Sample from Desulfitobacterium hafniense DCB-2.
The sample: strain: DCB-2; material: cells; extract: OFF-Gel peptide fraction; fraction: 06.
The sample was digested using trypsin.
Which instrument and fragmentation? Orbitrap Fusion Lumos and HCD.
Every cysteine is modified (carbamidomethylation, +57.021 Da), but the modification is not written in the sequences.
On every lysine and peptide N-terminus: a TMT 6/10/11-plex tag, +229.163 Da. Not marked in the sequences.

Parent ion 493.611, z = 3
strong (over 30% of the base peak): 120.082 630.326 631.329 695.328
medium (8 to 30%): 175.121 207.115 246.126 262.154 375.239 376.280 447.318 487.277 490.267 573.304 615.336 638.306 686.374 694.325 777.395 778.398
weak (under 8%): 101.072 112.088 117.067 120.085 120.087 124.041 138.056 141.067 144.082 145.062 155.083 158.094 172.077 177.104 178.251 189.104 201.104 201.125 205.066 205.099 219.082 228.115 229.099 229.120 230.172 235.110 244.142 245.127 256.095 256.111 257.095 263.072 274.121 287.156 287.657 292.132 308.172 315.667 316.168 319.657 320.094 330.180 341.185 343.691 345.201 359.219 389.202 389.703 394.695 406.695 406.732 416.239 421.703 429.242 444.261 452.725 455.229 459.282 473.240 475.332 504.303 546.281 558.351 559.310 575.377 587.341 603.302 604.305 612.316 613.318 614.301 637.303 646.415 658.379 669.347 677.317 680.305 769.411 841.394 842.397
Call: DAAQAM[Oxidation]AQAK - highly likely, 90%
Mods: oxidation on M6
Formula: C56[13C]8H109N15[15N]2O20S
Explained intensity: 14%
Backbone bonds with an ion: 9 of 9
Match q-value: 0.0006
Protein: Tetratricopeptide repeat protein (Dhaf_3013, B8FYW3)
Protein's organism: Desulfitobacterium hafniense
Observed mass: 1477.811 Da
Residues whose order the peaks leave open: none
Ion assignments: 376.280 -> y1; 447.318 -> y2; 575.377 -> y3; 646.415 -> y4; 345.201 -> b1; 416.239 -> b2; 487.277 -> b3; 615.336 -> b4; 686.374 -> b5; 558.351 -> y3-NH3; 669.347 -> b5-NH3; 769.411 -> b6-CH4SO; 459.282 -> a3; 587.341 -> a4; 658.379 -> a5; 101.072 -> Imm-Q; 230.172 -> cleaved tag